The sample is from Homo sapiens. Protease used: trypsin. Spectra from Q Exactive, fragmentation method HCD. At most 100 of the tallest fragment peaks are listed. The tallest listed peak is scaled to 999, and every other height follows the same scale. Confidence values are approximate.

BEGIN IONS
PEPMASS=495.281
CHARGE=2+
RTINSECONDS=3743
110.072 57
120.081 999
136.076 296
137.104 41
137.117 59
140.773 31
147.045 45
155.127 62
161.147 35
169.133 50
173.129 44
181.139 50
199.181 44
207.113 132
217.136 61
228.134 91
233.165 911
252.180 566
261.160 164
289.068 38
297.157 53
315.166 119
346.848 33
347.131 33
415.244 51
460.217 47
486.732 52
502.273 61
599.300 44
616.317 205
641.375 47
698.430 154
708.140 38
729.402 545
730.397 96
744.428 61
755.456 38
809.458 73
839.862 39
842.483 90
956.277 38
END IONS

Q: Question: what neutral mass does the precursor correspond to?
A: Evaluating 2 × (m/z − 1.00728) gives 988.547 Da.

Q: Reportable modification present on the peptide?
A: Yes. Modification list: a heavy SILAC label on K8.

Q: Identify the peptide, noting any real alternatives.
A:
* FIINSYPK(+8.01), probability 99%

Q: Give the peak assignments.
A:
120.08: imm. F
136.08: imm. Y
137.12: y1-H2O
155.13: y1
228.13: int. IN
233.17: a2
252.18: y2
261.16: b2
297.16: int. INS-H2O
315.17: int. INS
415.24: y3
502.27: y4
599.30: y5-NH3
616.32: y5
729.40: y6
842.48: y7